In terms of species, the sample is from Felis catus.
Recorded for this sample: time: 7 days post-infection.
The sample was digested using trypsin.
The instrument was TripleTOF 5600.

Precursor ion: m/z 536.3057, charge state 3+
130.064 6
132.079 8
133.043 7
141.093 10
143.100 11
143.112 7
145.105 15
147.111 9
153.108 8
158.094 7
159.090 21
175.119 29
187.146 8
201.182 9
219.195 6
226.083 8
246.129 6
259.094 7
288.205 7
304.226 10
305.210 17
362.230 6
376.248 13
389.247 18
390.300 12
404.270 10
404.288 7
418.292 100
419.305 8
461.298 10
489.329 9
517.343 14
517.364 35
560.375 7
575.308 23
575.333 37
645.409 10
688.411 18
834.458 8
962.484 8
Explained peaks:
  133.043 Imm-C(cam)
  158.094 y1-NH3
  159.090 Imm-W
  175.119 y1
  288.205 y2
  305.210 cleaved tag
  389.247 y3
  390.300 a1
  418.292 b1
  517.364 b2
  575.333 y4
  688.411 y5
  962.484 y7
What it could be:
#1 [iTRAQ8plex]-LVQNC[Carbamidomethyl]LWTLR [0.90]
PTMs: an iTRAQ 8-plex tag on the N-terminus and carbamidomethylation on C5
Formula: C65[13C]7H119N20[15N]O18S
Error: -0.9 ppm
Intensity explained: 55%
Bonds covered: 8 of 9
Residues the ladder does not order: N4-C5